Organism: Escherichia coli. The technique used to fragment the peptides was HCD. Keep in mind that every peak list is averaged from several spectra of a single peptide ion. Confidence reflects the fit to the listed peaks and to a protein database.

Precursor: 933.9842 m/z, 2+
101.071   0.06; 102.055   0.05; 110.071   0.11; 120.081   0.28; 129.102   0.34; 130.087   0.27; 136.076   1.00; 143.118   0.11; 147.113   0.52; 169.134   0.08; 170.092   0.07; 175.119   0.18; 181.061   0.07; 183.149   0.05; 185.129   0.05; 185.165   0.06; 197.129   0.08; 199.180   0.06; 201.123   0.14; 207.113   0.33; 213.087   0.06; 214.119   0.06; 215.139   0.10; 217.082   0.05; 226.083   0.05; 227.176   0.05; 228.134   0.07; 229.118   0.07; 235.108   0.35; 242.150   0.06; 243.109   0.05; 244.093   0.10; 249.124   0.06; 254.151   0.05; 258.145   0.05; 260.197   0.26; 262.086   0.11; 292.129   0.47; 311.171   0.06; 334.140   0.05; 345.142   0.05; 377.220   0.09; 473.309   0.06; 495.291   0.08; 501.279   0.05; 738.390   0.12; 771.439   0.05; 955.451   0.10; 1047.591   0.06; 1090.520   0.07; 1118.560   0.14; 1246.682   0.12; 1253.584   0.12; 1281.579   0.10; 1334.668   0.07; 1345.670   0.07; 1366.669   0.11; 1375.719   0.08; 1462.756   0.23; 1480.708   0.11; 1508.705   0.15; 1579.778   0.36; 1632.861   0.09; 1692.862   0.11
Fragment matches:
- 136.076: immonium Y
- 292.129: b3
- 235.108: b2
- 207.113: a2
- 1462.756: y13
- 1246.682: y11
- 1632.861: y15
- 495.291: y5
- 1375.719: y12
- 228.134: IGG internal
- 242.150: AGL internal
- 101.071: immonium Q
- 1047.591: y9
- 214.119: GGV internal
- 345.142: SEQ internal
- 258.145: GLS internal
- 102.055: immonium E
- 771.439: y7
Candidate peptides: {"YAGLSEQALYYIGGVIK, carrying a sodium ion in place of a proton (+21.982 Da) at an undetermined site": "99%"}
Organism: Escherichia coli